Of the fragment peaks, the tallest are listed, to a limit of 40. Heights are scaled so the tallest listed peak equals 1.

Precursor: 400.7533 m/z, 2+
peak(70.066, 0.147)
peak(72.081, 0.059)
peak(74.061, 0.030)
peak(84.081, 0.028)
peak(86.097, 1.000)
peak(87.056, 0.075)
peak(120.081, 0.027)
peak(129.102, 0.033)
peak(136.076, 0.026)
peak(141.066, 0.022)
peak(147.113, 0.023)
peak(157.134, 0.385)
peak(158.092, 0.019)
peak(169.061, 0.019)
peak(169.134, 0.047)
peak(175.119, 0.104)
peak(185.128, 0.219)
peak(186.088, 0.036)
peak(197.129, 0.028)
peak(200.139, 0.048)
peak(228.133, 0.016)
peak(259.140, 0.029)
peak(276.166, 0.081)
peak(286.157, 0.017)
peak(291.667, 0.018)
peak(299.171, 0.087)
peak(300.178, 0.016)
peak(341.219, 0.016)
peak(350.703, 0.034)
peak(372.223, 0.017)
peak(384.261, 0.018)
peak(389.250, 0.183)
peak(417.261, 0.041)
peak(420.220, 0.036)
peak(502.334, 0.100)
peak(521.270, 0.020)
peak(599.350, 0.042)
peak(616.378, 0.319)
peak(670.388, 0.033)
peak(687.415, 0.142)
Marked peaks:
- y1, 175.119
- y2, 276.166
- y3, 389.250
- y4, 502.334
- y5, 616.378
- y6, 687.415
- b2, 185.128
- b3, 299.171
- y1-NH3, 158.092
- y2-NH3, 259.140
- y3-NH3, 372.223
- y5-NH3, 599.350
- y5-NH3²⁺, 300.178
- y6-NH3, 670.388
- a2, 157.134
- int(AN), 186.088
- int(NL-CO), 200.139
- int(NL), 228.133
- int(NLL), 341.219
- immonium T, 74.061
- immonium L/I, 86.097
- immonium N, 87.056
Hits:
1) LANLLTR | near certain, 99%
Chemical formula: C35H65N11O10; Calculated monoisotopic mass: 799.4916 Da; Error: +0.6 ppm; Explained intensity: 82%; Backbone bonds with an ion: 6 of 6; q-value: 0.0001; Source protein: Phenylalanine--tRNA ligase beta subunit (NEZAVI_LOCUS14094, A0A9P0HQ38); Taxon: Nezara viridula; Measured neutral mass: 799.492 Da

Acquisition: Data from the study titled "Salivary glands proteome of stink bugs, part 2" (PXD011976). Species of origin: Nezara viridula. Conditions of this sample: material: salivary glands; sex and stage: mature female; extract: soluble protein extract, trypsin digest. The sample was digested using trypsin. Instrument | Q Exactive Plus.